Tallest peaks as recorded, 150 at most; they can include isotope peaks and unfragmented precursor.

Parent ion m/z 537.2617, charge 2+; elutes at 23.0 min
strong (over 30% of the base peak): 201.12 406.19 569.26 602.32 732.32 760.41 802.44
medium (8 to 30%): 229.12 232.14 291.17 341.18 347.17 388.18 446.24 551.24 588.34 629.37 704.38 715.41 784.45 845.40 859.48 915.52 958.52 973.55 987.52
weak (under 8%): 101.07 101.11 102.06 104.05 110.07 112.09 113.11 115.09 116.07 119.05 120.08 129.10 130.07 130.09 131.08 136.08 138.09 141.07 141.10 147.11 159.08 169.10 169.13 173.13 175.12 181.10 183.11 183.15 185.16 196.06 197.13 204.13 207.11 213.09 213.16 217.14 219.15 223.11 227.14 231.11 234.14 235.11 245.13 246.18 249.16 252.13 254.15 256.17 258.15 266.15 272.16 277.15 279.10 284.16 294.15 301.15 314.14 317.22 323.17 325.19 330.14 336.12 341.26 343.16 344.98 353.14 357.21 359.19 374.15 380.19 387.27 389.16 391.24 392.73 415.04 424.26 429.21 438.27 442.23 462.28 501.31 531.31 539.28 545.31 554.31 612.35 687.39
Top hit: DLLYYN[Deamidated]GSK 0.99
Calculated monoisotopic mass: 1072.5077 Da
Intensity explained: 34%
Bonds covered: 7 of 8
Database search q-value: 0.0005
Measured neutral mass: 1072.509 Da
Assignments: 101.11 = K immonium, 129.10 = y1-H2O, 130.09 = y1-NH3, 136.08 = Y immonium, 147.11 = y1, 201.12 = a2, 229.12 = b2, 234.14 = y2, 291.17 = y3, 336.12 = int YN[Deamidated]G, 388.18 = y4-H2O, 389.16 = y4-NH3, 406.19 = y4, 551.24 = y5-H2O, 569.26 = y5, 732.32 = y6, 845.40 = y7

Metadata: Taxonomy: Polytomella sp. SAG 198.80. Recorded for this sample: strain: SAG 198.80; material: cells; medium: HBP medium with butyrate (1 gC/L); time: exponential growth phase. For digestion, trypsin was used. Acquisition was done on Q Exactive HF.